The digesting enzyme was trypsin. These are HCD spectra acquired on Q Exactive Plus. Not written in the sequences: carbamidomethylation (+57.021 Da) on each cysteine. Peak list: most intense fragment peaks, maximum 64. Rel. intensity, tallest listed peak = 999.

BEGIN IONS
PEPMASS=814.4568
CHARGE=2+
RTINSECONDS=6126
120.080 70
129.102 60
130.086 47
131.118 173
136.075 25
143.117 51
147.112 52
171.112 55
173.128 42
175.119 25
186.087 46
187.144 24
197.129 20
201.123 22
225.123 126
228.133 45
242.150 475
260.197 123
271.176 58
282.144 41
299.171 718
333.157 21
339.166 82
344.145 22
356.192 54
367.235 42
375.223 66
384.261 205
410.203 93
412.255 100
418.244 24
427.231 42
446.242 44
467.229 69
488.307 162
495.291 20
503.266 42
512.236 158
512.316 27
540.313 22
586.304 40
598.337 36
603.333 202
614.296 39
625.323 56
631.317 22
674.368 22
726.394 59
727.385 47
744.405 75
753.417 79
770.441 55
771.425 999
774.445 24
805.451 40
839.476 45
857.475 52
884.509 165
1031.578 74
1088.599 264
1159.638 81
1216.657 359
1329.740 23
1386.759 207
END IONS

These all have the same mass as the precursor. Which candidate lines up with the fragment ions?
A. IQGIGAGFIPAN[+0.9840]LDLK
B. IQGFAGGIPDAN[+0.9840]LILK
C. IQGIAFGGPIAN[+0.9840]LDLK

Option A: IQGIGAGFIPAN[+0.9840]LDLK. Matching b and y ions: 19 for A, 10 for B and 14 for C.

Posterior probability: 99%
Assigned peaks: 771.425 = y7+; 299.171 = b3+; 242.150 = b2+; 1216.657 = y12+; 1088.599 = y10+; 1386.759 = y14+; 384.261 = a4+; 603.333 = y5+; 884.509 = y8+; 488.307 = y4+; 512.236 = PAN[+0.9840]LD internal; 225.123 = b2-NH3+; 260.197 = y2+; 412.255 = b4+; 1159.638 = y11+; 753.417 = y7-H2O+; 744.405 = b8+; 1031.578 = y9+; 120.080 = immonium F; 375.223 = y3+; 129.102 = y1-H2O+; 726.394 = b8-H2O+; 271.176 = a3+; 625.323 = PAN[+0.9840]LDL internal; 171.112 = GI internal; 356.192 = QGIG internal; 147.112 = y1+; 143.117 = GI-CO internal; 130.086 = y1-NH3+; 186.087 = QG internal; 839.476 = b9-H2O+; 228.133 = GIG internal; 282.144 = b3-NH3+; 805.451 = parent-H2O++; 586.304 = y5-NH3+; 512.316 = a6+; 1329.740 = y13+; 674.368 = y6+; 344.145 = N[+0.9840]LD internal; 540.313 = b6+; 333.157 = GAGF internal